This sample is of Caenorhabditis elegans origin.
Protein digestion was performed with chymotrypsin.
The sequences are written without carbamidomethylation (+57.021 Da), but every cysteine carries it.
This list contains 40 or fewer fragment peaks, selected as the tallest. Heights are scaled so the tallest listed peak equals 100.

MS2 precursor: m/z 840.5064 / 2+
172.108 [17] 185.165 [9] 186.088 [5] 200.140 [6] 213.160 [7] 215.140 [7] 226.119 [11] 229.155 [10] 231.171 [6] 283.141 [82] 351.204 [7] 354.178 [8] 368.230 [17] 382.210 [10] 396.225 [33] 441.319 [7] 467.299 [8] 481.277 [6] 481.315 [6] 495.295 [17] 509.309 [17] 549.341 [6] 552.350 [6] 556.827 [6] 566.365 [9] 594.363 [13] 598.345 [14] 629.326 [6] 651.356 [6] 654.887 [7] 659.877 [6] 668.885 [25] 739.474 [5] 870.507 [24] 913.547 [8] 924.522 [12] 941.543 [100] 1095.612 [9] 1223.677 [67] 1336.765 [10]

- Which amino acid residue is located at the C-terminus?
  Leucine or isoleucine (L/I).

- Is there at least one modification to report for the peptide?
  No reportable modification.

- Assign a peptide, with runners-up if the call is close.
  1. KALKESNVAPGQIIVL [near certain]

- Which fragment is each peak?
  231.171 is y2; 739.474 is y7; 200.140 is b2; 441.319 is b4; 870.507 is b8; 941.543 is b9; 1095.612 is b11; 1223.677 is b12; 1336.765 is b13; 668.885 is b13^2; 213.160 is y2-H2O; 552.350 is b5-H2O; 924.522 is b9-NH3; 659.877 is b13-H2O^2; 913.547 is a9; 186.088 is internal GQ; 226.119 is internal APG; 283.141 is internal PGQ; 354.178 is internal APGQ; 382.210 is internal NVAP; 396.225 is internal PGQI; 509.309 is internal PGQII

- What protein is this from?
  Alcohol dehydrogenase 1 (adh-1, Q17334), residues 163 to 178.

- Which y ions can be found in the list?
  y2 and y7.

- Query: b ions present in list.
  b2, b4, b8, b9, b11, b12 and b13.